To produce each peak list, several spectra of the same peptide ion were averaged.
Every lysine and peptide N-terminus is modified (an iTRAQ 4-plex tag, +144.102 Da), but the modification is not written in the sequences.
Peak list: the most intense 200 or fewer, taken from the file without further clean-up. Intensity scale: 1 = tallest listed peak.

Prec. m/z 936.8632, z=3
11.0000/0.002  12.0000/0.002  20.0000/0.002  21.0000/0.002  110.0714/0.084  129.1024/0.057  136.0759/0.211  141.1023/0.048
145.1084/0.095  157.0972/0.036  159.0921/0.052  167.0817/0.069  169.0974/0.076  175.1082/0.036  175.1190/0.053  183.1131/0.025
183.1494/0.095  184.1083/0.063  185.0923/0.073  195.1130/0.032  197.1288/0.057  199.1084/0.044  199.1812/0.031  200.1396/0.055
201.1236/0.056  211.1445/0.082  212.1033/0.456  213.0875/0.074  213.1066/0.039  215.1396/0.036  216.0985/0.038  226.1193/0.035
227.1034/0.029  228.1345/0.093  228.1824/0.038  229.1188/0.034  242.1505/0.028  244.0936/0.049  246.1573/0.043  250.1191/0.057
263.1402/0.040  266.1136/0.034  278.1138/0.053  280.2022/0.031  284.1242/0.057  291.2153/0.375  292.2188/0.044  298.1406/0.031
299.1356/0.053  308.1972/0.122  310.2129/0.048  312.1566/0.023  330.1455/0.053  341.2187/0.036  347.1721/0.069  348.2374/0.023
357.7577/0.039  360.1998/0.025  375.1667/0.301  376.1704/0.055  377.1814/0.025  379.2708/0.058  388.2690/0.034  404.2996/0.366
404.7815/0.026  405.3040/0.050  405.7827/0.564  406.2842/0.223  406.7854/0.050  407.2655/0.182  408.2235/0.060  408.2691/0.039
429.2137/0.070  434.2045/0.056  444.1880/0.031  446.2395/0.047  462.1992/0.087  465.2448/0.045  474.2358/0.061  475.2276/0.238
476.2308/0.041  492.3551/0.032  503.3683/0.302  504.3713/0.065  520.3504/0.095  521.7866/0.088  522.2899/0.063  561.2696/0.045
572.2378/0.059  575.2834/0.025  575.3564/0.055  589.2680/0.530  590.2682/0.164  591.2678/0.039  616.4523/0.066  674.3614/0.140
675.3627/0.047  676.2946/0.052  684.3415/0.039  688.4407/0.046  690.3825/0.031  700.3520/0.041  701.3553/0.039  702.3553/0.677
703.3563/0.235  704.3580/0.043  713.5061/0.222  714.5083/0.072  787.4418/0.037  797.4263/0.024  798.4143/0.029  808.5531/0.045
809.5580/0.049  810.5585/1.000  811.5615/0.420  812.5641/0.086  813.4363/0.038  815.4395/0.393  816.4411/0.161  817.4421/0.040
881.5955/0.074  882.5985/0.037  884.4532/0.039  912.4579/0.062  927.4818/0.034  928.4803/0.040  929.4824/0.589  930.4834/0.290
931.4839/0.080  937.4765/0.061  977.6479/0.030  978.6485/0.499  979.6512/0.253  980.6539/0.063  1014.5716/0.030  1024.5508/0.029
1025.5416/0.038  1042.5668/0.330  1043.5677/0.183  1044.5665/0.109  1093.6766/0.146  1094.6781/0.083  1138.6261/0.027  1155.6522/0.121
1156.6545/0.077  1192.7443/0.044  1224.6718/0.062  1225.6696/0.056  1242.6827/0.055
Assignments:
* 136.0759 = immonium Y
* 141.1023 = PA-CO internal
* 145.1084 = tag ion
* 157.0972 = SP-CO internal
* 167.0817 = SP-H2O internal
* 169.0974 = PA internal
* 183.1131 = LS-H2O internal
* 183.1494 = PI-CO internal
* 184.1083 = PN-CO internal
* 185.0923 = SP internal
* 195.1130 = PP internal
* 200.1396 = NL-CO internal
* 201.1236 = LS internal
* 211.1445 = PI internal
* 212.1033 = PN internal
* 213.0875 = DP internal
* 213.1066 = PN internal 13C
* 228.1345 = NL internal
* 246.1573 = b1
* 250.1191 = NY-CO internal
* 263.1402 = YV internal
* 278.1138 = NY internal
* 284.1242 = DPA internal
* 291.2153 = y1
* 292.2188 = y1 13C
* 299.1356 = SPN internal
* 308.1972 = PPI internal
* 310.2129 = PIV internal
* 312.1566 = VDP internal
* 341.2187 = NLI internal
* 360.1998 = b2
* 375.1667 = PNY internal
* 376.1704 = PNY internal 13C
* 377.1814 = NYV internal
* 404.2996 = y2
* 405.3040 = y2 13C
* 405.7827 = y6++
* 406.2842 = y6++ 13C
* 406.7854 = y6++ 13C2
* 407.2655 = PPIV internal
* 408.2691 = PPIV internal 13C
* 462.1992 = SPNY internal
* 474.2358 = PNYV internal
* 475.2276 = b3
* 476.2308 = b3 13C
* 503.3683 = y3
* 504.3713 = y3 13C
* 520.3504 = PPIVL internal
* 561.2696 = a4
* 575.3564 = PAPPIV internal
* 589.2680 = b4
* 590.2682 = b4 13C
* 591.2678 = b4 13C2
* 616.4523 = y4
* 674.3614 = a5
* 675.3627 = a5 13C
* 684.3415 = b5-H2O
* 702.3553 = b5
* 703.3563 = b5 13C
* 704.3580 = b5 13C2
* 713.5061 = y5
* 714.5083 = y5 13C
* 787.4418 = a6
* 797.4263 = b6-H2O
* 798.4143 = b6-NH3
* 810.5585 = y6
* 811.5615 = y6 13C
* 812.5641 = y6 13C2
* 815.4395 = b6
* 816.4411 = b6 13C
* 817.4421 = b6 13C2
* 881.5955 = y7
* 882.5985 = y7 13C
* 912.4579 = b7-NH3
* 929.4824 = b7
* 930.4834 = b7 13C
* 931.4839 = b7 13C2
* 978.6485 = y8
* 979.6512 = y8 13C
* 980.6539 = y8 13C2
* 1014.5716 = a8
* 1024.5508 = b8-H2O
* 1025.5416 = b8-NH3
* 1042.5668 = b8
* 1043.5677 = b8 13C
* 1044.5665 = b8 13C2
* 1093.6766 = y9
* 1094.6781 = y9 13C
* 1138.6261 = b9-NH3
* 1155.6522 = b9
* 1156.6545 = b9 13C
* 1192.7443 = y10
* 1224.6718 = b10-H2O
* 1225.6696 = b10-H2O 13C
* 1242.6827 = b10
Interpretation: TNDNLINILSPNYVDPAPPIVLK
Reliability: 0.99
Modifications: only the fixed ones; Intensity explained: 86%; Order not fixed by the main ion series: P11-Y13

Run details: Organism: Plasmodium falciparum. Which fragmentation method? HCD.